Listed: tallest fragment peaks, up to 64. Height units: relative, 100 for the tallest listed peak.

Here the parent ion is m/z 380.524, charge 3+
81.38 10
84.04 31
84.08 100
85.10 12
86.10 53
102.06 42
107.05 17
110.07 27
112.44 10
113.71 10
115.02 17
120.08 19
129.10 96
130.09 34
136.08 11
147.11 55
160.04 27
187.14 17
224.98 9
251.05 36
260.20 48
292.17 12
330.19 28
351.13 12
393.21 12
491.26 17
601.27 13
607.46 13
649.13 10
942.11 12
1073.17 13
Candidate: KYTENEDIK
Match probability: 98%
PTMs: none | Elemental formula: C49H78N12O19 | Protein: YaiO beta-barrel domain-containing protein (Fjoh_3923, A5FCY8) | Protein's organism: Flavobacterium johnsoniae | Observed mass: 1138.550 Da
Interpreted peaks: [(84.08, "imm. K-NH3"), (129.10, "y1-H2O"), (147.11, "y1"), (86.10, "imm. L/I"), (260.20, "y2"), (102.06, "imm. E"), (130.09, "y1-NH3"), (84.04, "imm. E-H2O"), (601.27, "y5-NH3"), (393.21, "b3"), (292.17, "b2"), (136.08, "imm. Y")]

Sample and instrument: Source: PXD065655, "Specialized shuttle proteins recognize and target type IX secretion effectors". The sample comes from Flavobacterium johnsoniae. Recorded for this sample: strain: CJ1827 (streptomycin-resistant derivative of ATCC 17061); material: cell lysate; medium: Casitone Yeast Extract (CYE); extract: anti-GFP co-immunoprecipitation after DSSO cross-linking. Proteins were subjected to digestion with trypsin. Acquisition instrument: Q Exactive Plus. Peaks come from MaxQuant's processed lists, in which most multiply charged fragments are given as 1+.